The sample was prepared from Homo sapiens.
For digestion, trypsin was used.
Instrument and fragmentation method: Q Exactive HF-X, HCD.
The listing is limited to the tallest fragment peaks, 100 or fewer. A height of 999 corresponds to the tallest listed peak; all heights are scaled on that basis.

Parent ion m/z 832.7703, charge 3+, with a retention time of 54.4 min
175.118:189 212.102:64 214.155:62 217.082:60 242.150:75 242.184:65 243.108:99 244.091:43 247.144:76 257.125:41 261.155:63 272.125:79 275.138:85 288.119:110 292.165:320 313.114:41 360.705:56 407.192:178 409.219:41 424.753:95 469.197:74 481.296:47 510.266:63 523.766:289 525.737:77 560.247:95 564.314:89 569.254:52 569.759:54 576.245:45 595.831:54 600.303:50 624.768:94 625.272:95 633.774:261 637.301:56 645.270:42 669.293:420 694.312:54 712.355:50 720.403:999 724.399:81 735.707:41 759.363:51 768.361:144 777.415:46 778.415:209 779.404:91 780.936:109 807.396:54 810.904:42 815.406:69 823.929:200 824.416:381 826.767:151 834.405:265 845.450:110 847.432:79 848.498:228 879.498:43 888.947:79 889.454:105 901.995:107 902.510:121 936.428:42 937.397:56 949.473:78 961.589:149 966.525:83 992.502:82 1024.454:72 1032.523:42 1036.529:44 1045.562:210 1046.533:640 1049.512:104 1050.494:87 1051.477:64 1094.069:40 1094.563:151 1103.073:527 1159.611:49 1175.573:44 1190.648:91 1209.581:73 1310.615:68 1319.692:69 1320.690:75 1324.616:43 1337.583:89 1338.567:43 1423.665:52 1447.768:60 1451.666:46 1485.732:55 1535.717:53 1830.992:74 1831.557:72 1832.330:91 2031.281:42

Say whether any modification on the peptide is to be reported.
The answer is no.

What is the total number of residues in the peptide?
Residues: 21.

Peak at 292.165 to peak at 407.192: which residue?
Gap of 115.027 observed, consistent with residue mass 115.027 for aspartate (D).

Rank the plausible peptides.
* YKDGTELELKENDIKPLTSFR (0.99)

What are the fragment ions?
175.118 y1, 242.184 internal LK, 244.091 internal EN, 275.138 b2-NH3, 288.119 internal GTE, 292.165 b2, 360.705 y6++, 407.192 b3, 409.219 y3, 424.753 y7++, 481.296 y8++, 510.266 y4, 595.831 y10++, 694.312 b6, 720.403 y6, 724.399 y12++, 759.363 b13-H2O++, 768.361 b13++, 778.415 y20+++, 780.936 y13++, 807.396 b7, 826.767 p-H2O+++, 845.450 y14++, 848.498 y7, 888.947 b15++, 889.454 b15++ isotope, 901.995 y15++, 936.428 b8, 961.589 y8, 966.525 y16++, 1045.562 y18++, 1049.512 b9, 1094.069 y19-H2O++, 1094.563 y19-NH3++, 1103.073 y19++, 1159.611 b10-H2O, 1190.648 y10, 1319.692 y11, 1320.690 y11 isotope, 1535.717 b13